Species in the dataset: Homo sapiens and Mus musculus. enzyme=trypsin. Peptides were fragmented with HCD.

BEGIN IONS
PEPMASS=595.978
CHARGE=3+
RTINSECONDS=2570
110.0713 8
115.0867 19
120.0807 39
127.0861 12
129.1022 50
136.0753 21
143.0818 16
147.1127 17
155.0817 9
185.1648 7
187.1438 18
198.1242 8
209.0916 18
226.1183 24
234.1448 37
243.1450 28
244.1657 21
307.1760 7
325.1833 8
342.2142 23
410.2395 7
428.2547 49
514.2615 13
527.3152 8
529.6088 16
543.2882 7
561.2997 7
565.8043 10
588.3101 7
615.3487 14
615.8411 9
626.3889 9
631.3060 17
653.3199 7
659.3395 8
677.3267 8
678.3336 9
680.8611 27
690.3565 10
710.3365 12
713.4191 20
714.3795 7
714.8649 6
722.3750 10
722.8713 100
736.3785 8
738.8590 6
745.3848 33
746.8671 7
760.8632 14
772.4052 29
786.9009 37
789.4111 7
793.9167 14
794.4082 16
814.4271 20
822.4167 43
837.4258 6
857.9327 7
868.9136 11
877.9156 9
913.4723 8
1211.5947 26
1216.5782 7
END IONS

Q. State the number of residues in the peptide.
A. Length: 17 residues.

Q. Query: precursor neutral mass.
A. (m/z − 1.00728) × 3 = 1784.912 Da.

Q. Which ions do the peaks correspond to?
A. a2+ (115.0867); imm F (120.0807); b2+ (143.0818); int(AGP) (226.1183); y4+ (428.2547); y14+++ (529.6088); y5+ (543.2882); y10++ (565.8043); y11++ (615.3487); y12++ (680.8611); y6+ (690.3565); y13-H2O++ (736.3785); y13++ (745.3848); y7-NH3+ (772.4052); y7+ (789.4111); y14++ (793.9167); b8-H2O+ (794.4082); y15++ (822.4167); y16++ (857.9327)

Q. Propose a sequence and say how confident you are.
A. {"AAGPEMVRGQVFDVGPR": 0.90}